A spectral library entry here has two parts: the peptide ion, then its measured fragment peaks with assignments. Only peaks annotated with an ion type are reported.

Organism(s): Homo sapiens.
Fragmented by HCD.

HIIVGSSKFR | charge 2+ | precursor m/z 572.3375
	893.523 [1000] "y8"
	223.156 [713] "a2"
	251.151 [439] "b2"
	346.225 [336] "b3-H2O"
	780.440 [333] "y7"
	110.072 [320] "H immonium"
	681.369 [256] "y6"
	120.082 [214] "F immonium"
	175.120 [141] "y1"
	1006.607 [94] "y9"
	876.497 [73] "y8-NH3"
	364.237 [45] "b3"
	664.342 [29] "y6-NH3"
	624.350 [24] "y5"
	158.093 [24] "y1-NH3"
Match confidence: 99%

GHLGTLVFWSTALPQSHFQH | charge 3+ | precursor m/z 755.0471
	880.401 [1000] "y7"
	159.091 [872] "W immonium"
	120.080 [456] "F immonium"
	825.456 [452] "b8"
	195.087 [383] "b2"
	440.705 [336] "y7(2+)"
	678.388 [293] "b7"
	993.493 [179] "y8"
	156.076 [159] "y1"
	579.326 [148] "b6"
	110.071 [148] "H immonium"
	308.172 [135] "b3"
	167.092 [85] "a2"
	431.210 [84] "y3"
	568.268 [79] "y4"
	655.307 [76] "y5"
	1012.563 [74] "b9 M+1"
	101.070 [72] "Q immonium"
	561.322 [71] "b6-H2O"
	1080.582 [70] "b10-H2O"
	1011.551 [68] "b9"
	591.317 [68] "b11-H2O(2+)"
	466.244 [66] "b5"
	506.277 [65] "b9(2+)"
	497.250 [62] "y8(2+)"
	450.213 [44] "internal PQSH"
	626.834 [41] "b12-H2O(2+)"
Match confidence: 99%

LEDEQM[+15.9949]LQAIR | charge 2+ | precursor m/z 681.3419
	175.120 [1000] "y1"
	215.140 [980] "a2"
	1055.557 [896] "y9-CH4SO"
	359.242 [859] "y3"
	487.302 [732] "y4"
	600.385 [721] "y5"
	683.425 [659] "y6-CH4SO"
	1119.553 [503] "y9"
	243.135 [473] "b2"
	811.484 [421] "y7-CH4SO"
	747.419 [345] "y6"
	875.478 [325] "y7"
	358.162 [267] "b3"
	940.521 [261] "y8-CH4SO"
	288.203 [236] "y2"
	245.077 [218] "internal ED"
	470.275 [179] "y4-NH3"
	1004.520 [145] "y8"
	858.455 [129] "y7-NH3"
	158.093 [123] "y1-NH3"
	217.083 [120] "internal ED-CO"
	227.067 [75] "internal ED-H2O"
	520.173 [73] "internal DEQM[+15.9949]"
	373.137 [69] "internal DEQ"
	469.289 [56] "y4-H2O"
	355.124 [56] "internal DEQ-H2O"
	271.178 [55] "y2-NH3"
	261.126 [50] "internal M[+15.9949]L"
	986.522 [43] "y8-H2O"
	313.189 [35] "internal LQA"
	157.109 [34] "y1-H2O"
	258.110 [33] "internal EQ"
	389.187 [31] "internal QM[+15.9949]L"
	240.098 [28] "internal EQ-H2O"
Match confidence: 99%